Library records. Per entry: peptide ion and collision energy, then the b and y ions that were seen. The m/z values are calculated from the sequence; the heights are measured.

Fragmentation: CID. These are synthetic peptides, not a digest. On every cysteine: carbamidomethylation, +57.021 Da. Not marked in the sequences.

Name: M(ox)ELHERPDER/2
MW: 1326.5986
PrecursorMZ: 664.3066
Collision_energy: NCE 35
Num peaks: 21
277.0853 1 b2
304.1616 88 y2
336.6748 1 y5++
390.1693 2 b3
401.1961 1 y6++
419.1885 1 y3
469.7256 1 y7++
512.7295 1 b8++
516.2413 5 y4
526.2676 23 y8++
527.2283 2 b4
577.2507 1 b9++
672.3423 4 y5
801.3849 1 y6
812.3719 4 b6
909.4247 1 b7
938.4438 1 y7
1024.4517 100 b8
1051.5280 1 y8
1153.4943 5 b9
1180.5706 1 y9

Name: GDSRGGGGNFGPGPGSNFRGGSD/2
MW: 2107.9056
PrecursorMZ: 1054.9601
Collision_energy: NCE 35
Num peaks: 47
335.1198 1 y4
416.1888 1 b4
473.2103 1 b5
491.2209 1 y5
530.2318 1 b6
530.2338 1 b12++
558.7445 1 b13++
574.2599 1 y12++
587.2532 1 b7
607.2709 1 b14++
638.2892 1 y6
644.2747 1 b8
676.3049 1 y14++
679.2976 1 b16++
733.3264 1 y15++
736.3191 1 b17++
752.3322 1 y7
758.3176 1 b9
790.3478 1 y17++
839.3642 1 y8
847.3693 1 y19++
896.3857 1 y9
905.3860 1 b10
916.4146 1 b20++
925.4199 1 y20++
944.9253 2 b21++
962.4075 2 b11
968.9359 100 y21++
988.4413 2 b22++
993.4385 1 y10
1026.4493 1 y22++
1059.4602 1 b12
1116.4817 1 b13
1147.5127 2 y12
1204.5342 1 y13
1213.5344 1 b14
1270.5559 1 b15
1351.6025 1 y14
1357.5880 1 b16
1465.6455 1 y15
1471.6309 1 b17
1522.6670 1 y16
1579.6884 1 y17
1618.6993 1 b18
1636.7098 1 y18
1693.7313 1 y19
1774.8004 1 b19

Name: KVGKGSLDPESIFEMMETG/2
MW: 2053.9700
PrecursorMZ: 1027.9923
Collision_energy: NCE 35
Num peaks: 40
306.1296 1 y3
413.2871 5 b4
437.1701 2 y4
470.3085 3 b5
506.2771 1 b10++
557.3406 5 b6
568.2106 4 y5
606.3351 3 b12++
670.4246 13 b7
697.2531 5 y6
744.3907 12 b14++
785.4516 100 b8
809.9109 12 b15++
844.3215 8 y7
875.4312 27 b16++
882.5043 9 b9
885.8998 4 y16++
914.4106 9 y17++
939.9525 40 b17++
957.4056 4 y8
963.9448 12 y18++
990.4763 57 b18++
1011.5469 14 b10
1044.4376 3 y9
1098.5790 6 b11
1173.4802 2 y10
1211.6631 25 b12
1270.5330 63 y11
1358.7314 13 b13
1385.5599 2 y12
1487.7740 13 b14
1498.6440 1 y13
1585.6760 1 y14
1618.8146 8 b15
1642.6975 3 y15
1749.8550 2 b16
1770.7925 1 y16
1827.8140 2 y17
1878.8976 1 b17
1926.8823 1 y18

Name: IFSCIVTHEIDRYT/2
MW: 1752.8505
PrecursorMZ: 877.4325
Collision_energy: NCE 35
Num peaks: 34
261.1598 2 b2
283.1288 1 y2
348.1918 3 b3
439.2299 33 y3
467.2249 1 y7++
508.2224 4 b4
517.7487 3 y8++
544.2657 5 b9++
554.2569 14 y4
567.2829 4 y9++
621.3065 5 b5
623.8250 6 y10++
658.3212 2 b11++
667.3409 23 y5
703.8403 17 y11++
720.3749 6 b6
736.3718 38 b12++
747.3563 45 y12++
796.3835 26 y6
817.9034 100 b13++
820.8905 15 y13++
821.4226 7 b7
933.4424 44 y7
958.4815 11 b8
1034.4901 61 y8
1087.5240 17 b9
1133.5586 40 y9
1200.6082 12 b10
1246.6426 11 y10
1315.6351 40 b11
1406.6732 5 y11
1471.7362 1 b12
1493.7053 9 y12
1640.7737 1 y13

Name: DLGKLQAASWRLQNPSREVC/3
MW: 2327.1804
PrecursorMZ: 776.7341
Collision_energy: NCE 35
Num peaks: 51
229.1183 1 b2
264.1630 1 b5++
278.1169 1 y2
282.1339 1 y4++
286.1397 1 b3
325.6500 1 y5++
328.1923 1 b6++
374.1763 1 y6++
399.2294 1 b8++
407.1595 1 y3
414.2347 2 b4
431.1978 1 y7++
442.7455 1 b9++
495.2271 1 y8++
527.3188 7 b5
563.2606 1 y4
613.8356 1 b11++
629.8197 4 y10++
650.2927 1 y5
655.3774 3 b6
670.3777 2 b12++
722.8593 7 y11++
726.4145 3 b7
734.4070 3 b13++
747.3454 6 y6
766.3754 5 y12++
797.4516 1 b8
801.8939 25 y13++
837.4125 42 y14++
839.9548 1 b15++
861.3883 3 y7
883.4708 1 b16++
884.4836 2 b9
901.4418 37 y15++
957.9838 100 y16++
961.5214 2 b17++
989.4469 1 y8
1022.0312 4 y17++
1026.0427 1 b18++
1050.5420 18 y18++
1070.5629 1 b10
1075.5769 5 b19++
1102.5310 2 y9
1107.0840 1 y19++
1226.6641 1 b11
1258.6321 1 y10
1339.7480 1 b12
1467.8066 1 b13
1531.7434 1 y12
1581.8496 1 b14
1602.7805 1 y13

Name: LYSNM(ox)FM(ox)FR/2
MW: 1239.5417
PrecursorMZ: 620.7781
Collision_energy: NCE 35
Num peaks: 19
175.1190 1 y1
277.1547 16 b2
322.1874 13 y2
364.1867 5 b3
382.1669 3 y5++
439.1884 3 y6++
469.2228 10 y3
478.2296 2 b4
482.7044 42 y7++
564.2361 24 y8++
616.2912 5 y4
625.2650 1 b5
763.3266 11 y5
772.3334 2 b6
877.3695 17 y6
919.3688 4 b7
964.4016 100 y7
1066.4373 4 b8
1127.4648 2 y8

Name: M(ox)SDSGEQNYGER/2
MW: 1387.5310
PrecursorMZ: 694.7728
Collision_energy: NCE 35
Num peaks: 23
235.0747 17 b2
304.1616 7 y2
350.1017 19 b3
361.1830 90 y3
437.1337 22 b4
494.1552 6 b5
520.2256 3 y9++
524.2463 62 y4
577.7391 4 y10++
621.2551 5 y11++
623.1978 30 b6
638.2892 74 y5
751.2563 20 b7
766.3478 100 y6
865.2993 20 b8
895.3904 27 y7
952.4119 91 y8
1028.3625 44 b9
1039.4440 85 y9
1085.3840 4 b10
1154.4708 45 y10
1214.4266 17 b11
1241.5029 7 y11

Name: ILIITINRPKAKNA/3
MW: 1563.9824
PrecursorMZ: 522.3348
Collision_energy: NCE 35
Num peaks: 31
202.1186 1 y4++
204.0979 1 y2
227.1754 11 b2
266.1661 3 y5++
314.6925 1 y6++
332.1928 1 y3
340.2595 4 b3
392.7430 2 y7++
403.2299 1 y4
449.7645 7 y8++
453.3435 2 b4
469.3133 10 b8++
506.3065 9 y9++
517.8397 1 b9++
531.3250 2 y5
554.3912 2 b5
556.8304 21 y10++
581.8871 1 b10++
613.3724 39 y11++
617.4057 1 b11++
628.3777 2 y6
669.9144 100 y12++
681.4532 3 b12++
726.4565 16 y13++
738.4747 9 b13++
781.5182 1 b7
784.4788 1 y7
898.5217 1 y8
937.6193 1 b8
1112.6534 1 y10
1162.7671 1 b10

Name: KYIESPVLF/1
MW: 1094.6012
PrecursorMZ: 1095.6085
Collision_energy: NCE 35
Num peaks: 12
378.2387 1 y3
405.2496 3 b3
475.2915 5 y4
534.2922 4 b4
562.3235 5 y5
621.3243 13 b5
691.3661 1 y6
718.3770 1 b6
804.4502 2 y7
817.4454 17 b7
930.5295 100 b8
967.5135 2 y8

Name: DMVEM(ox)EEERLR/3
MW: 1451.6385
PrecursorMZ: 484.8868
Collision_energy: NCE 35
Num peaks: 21
175.1190 1 y1
222.6557 1 y3++
247.0747 17 b2
287.1770 2 y4++
288.2030 1 y2
346.1431 6 b3
351.6983 1 y5++
416.2196 2 y6++
444.3041 1 y3
475.1857 1 b4
489.7373 2 y7++
554.2586 52 y8++
573.3467 1 y4
583.2286 1 b9++
603.7928 100 y9++
622.2211 1 b5
669.3130 1 y10++
702.3893 1 y5
751.2637 1 b6
880.3063 1 b7
1009.3489 1 b8

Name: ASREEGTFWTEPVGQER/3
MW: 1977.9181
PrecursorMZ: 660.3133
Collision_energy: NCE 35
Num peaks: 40
245.1244 1 y4++
287.1350 1 b5++
294.6586 1 y5++
304.1616 3 y2
315.1775 1 b3
343.1850 21 y6++
366.1696 1 b7++
407.7063 3 y7++
432.2201 4 y3
439.7038 2 b8++
444.2201 1 b4
458.2302 7 y8++
489.2416 16 y4
532.7434 7 b9++
551.2698 13 y9++
573.2627 3 b5
583.2673 16 b10++
588.3100 7 y5
624.8040 5 y10++
630.2842 9 b6
647.7886 57 b11++
675.3279 1 y11++
685.3628 100 y6
696.3149 3 b12++
703.8386 1 y12++
731.3318 5 b7
745.8492 11 b13++
774.3599 4 b14++
814.4053 19 y7
832.8812 1 y14++
838.3892 5 b15++
878.4003 12 b8
902.9105 5 b16++
910.9318 1 y15++
915.4531 15 y8
954.4478 1 y16++
1064.4796 6 b9
1101.5323 2 y9
1165.5272 3 b10
1294.5698 9 b11

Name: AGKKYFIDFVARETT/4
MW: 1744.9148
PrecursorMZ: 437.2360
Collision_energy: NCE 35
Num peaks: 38
129.0659 1 b2
129.0840 1 b3++
129.0901 1 b4+++
193.1315 1 b4++
221.1132 1 y2
257.1608 1 b3
270.1620 1 b7+++
289.1506 4 y5++
308.5044 1 b8+++
338.6848 1 y6++
348.1974 1 b6++
350.1558 1 y3
357.5272 1 b9+++
385.2558 1 b4
390.5500 12 b10+++
404.7394 1 b7++
412.2191 1 y7++
462.2529 4 b8++
466.2627 4 b12+++
469.7325 1 y8++
497.2610 1 y12+++
506.2569 6 y4
535.7871 100 b9++
539.9594 1 y13+++
542.9595 70 b14+++
548.3191 1 b5
558.9665 3 y14+++
577.2940 34 y5
585.3213 18 b10++
599.8088 1 y10++
620.8398 1 b11++
676.3624 1 y6
695.3875 1 b6
698.8904 1 b12++
763.4117 1 b13++
808.4716 1 b7
809.4354 1 y13++
923.4985 1 b8

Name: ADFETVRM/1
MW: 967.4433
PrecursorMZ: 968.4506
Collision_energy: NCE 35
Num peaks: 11
306.1594 1 y2
334.1397 1 b3
405.2278 1 y3
463.1823 1 b4
506.2755 8 y4
564.2300 1 b5
635.3181 1 y5
663.2985 1 b6
782.3865 100 y6
819.3995 7 b7
897.4135 1 y7

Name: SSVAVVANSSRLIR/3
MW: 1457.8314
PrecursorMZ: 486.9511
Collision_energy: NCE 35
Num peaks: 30
175.0713 12 b2
175.1190 12 y1
201.1472 5 y3++
274.1397 14 b3
279.1977 2 y4++
288.2030 3 y2
322.7137 4 y5++
345.1768 17 b4
366.2298 27 y6++
401.2871 8 y3
423.2512 67 y7++
444.2453 28 b5
458.7698 56 y8++
508.3040 73 y9++
529.7831 3 b11++
543.3137 13 b6
557.8382 65 y10++
586.3251 3 b12++
593.3568 100 y11++
614.3508 13 b7
642.8671 78 b13++
642.8909 78 y12++
686.4070 5 y13++
728.3937 31 b8
731.4523 2 y6
815.4258 1 b9
845.4952 1 y7
902.4578 2 b10
916.5323 1 y8
1114.6691 1 y10